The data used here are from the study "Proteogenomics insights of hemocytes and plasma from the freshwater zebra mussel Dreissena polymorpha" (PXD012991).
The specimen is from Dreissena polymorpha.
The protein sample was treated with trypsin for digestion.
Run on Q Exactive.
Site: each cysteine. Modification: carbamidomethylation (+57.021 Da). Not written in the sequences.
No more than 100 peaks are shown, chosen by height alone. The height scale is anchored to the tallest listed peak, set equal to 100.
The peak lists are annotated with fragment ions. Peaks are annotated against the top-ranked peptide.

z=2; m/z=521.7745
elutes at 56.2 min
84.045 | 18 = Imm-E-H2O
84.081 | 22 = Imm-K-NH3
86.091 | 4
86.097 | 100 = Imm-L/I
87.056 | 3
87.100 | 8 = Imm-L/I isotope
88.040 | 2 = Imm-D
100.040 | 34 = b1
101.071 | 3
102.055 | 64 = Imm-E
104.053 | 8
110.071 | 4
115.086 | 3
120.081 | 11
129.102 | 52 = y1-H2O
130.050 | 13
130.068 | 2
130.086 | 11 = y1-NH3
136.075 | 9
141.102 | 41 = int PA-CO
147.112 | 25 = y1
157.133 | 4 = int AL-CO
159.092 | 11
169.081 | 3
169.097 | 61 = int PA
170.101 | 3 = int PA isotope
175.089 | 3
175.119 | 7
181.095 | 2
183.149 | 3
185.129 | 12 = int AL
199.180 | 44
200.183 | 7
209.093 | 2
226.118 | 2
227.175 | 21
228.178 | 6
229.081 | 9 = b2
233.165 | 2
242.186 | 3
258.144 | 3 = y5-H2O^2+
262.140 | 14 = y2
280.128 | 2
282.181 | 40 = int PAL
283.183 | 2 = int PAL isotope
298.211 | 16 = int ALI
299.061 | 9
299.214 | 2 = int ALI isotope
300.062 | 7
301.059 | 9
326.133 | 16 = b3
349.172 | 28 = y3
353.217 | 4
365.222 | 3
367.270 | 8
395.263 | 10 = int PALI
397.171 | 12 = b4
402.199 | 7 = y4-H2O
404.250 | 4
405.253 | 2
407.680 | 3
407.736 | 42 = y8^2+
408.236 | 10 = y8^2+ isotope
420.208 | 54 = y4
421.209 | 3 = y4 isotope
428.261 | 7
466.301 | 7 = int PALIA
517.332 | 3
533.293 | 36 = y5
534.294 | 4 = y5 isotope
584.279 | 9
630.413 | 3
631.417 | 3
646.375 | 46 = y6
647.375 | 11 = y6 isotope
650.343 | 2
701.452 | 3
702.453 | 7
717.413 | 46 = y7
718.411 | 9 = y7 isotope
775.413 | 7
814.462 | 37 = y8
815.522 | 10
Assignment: [Acetyl]-GEPALIASDK
Probability: 99%
Modifications: acetylation on the N-terminus
Molecular formula: C45H75N11O17
Mass error: +0.2 ppm
Cleavages seen: 9 of 9
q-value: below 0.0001
From protein: ADP/ATP translocase (DPMN_023716, A0A9D4RBM8)
Taxon: Dreissena polymorpha
Neutral mass: 1041.534 Da
Residues whose order the peaks leave open: none
Another precursor seems to contribute: LLLALIKEK, 2+, precursor 520.86. Ions: b2 (227.18), y3 (404.25), y4 (517.33), y5 (630.41), y6 (701.45)